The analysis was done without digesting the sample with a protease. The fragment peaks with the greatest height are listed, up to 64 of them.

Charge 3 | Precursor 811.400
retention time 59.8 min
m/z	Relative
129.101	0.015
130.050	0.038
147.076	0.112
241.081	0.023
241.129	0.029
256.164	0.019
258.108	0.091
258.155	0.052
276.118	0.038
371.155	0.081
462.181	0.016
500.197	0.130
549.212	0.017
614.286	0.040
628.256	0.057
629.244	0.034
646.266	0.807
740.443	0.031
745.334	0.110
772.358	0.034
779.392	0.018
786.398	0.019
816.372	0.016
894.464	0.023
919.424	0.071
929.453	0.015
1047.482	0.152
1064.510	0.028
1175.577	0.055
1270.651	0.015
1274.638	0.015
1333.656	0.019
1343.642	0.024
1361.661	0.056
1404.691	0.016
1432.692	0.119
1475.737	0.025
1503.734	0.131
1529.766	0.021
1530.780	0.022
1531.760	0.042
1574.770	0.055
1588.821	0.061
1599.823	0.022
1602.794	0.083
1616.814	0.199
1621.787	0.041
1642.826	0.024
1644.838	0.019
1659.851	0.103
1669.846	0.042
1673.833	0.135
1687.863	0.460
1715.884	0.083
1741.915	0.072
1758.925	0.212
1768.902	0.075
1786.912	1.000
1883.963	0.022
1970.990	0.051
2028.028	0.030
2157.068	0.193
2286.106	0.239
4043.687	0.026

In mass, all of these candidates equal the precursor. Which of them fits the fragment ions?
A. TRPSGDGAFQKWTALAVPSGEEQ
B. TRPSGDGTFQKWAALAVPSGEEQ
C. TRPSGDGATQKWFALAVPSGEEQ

Choose B, TRPSGDGTFQKWAALAVPSGEEQ. Matched b and y ion counts: 20 for A, 25 for B and 21 for C.

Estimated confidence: near certain, 99%
Ion assignments:
1786.912: b_17
646.266: y_6
1687.863: b_16
2286.106: b_22
1758.925: a_17
1616.814: b_15
2157.068: b_21
1047.482: b_10
1503.734: b_14
500.197: internal PSGEE
1432.692: b_13
147.076: y_1
745.334: y_7
1659.851: a_16
258.108: y_2-H2O
371.155: internal PSGE
1768.902: b_17-H2O
919.424: b_9
1588.821: a_15
628.256: y_6-H2O
1361.661: b_12
1175.577: b_11
258.155: b_2
1970.990: b_19
1669.846: b_16-H2O
614.286: b_6
130.050: y_1-NH3
276.118: y_2
772.358: b_8
629.244: y_6-NH3
2028.028: b_20
241.129: b_2-NH3
1475.737: a_14
1642.826: y_15-H2O
1343.642: b_12-H2O
1883.963: b_18
1333.656: a_12
256.164: internal AAL
549.212: y_5
1404.691: a_13
816.372: y_8
462.181: y_4
929.453: y_9